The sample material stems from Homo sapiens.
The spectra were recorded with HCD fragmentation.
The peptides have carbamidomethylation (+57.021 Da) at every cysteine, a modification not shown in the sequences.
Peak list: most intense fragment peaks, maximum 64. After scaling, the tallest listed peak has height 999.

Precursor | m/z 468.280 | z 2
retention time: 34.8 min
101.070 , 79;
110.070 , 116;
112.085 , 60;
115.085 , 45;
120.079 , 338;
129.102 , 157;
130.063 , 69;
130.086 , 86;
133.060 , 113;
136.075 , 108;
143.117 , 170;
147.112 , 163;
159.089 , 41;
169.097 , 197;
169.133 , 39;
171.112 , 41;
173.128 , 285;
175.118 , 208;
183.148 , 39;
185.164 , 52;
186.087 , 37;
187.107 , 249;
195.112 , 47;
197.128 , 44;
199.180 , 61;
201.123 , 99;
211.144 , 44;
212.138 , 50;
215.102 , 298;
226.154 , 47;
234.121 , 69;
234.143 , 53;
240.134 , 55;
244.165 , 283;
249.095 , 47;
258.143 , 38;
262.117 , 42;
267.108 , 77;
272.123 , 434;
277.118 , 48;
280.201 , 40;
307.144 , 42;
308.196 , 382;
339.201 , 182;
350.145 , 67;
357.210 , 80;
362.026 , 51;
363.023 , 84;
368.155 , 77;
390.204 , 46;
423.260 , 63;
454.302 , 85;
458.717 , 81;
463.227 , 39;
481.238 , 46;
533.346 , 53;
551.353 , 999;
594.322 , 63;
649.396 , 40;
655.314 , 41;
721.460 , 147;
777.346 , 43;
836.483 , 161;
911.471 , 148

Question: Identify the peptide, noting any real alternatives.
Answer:
- VDGLPPLPK, probability 0.99

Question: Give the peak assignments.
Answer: 129.10: y_1-H2O, 130.09: y_1-NH3, 147.11: y_1, 187.11: a_2, 215.10: b_2, 226.15: y_2-H2O, 244.17: y_2, 272.12: b_3, 308.20: int(LPP), 454.30: y_4, 551.35: y_5, 721.46: y_7, 836.48: y_8

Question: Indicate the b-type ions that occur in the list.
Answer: b2 and b3.

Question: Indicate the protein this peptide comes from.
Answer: Protein FAM89A (FAM89A, Q96GI7), residues 21 to 29.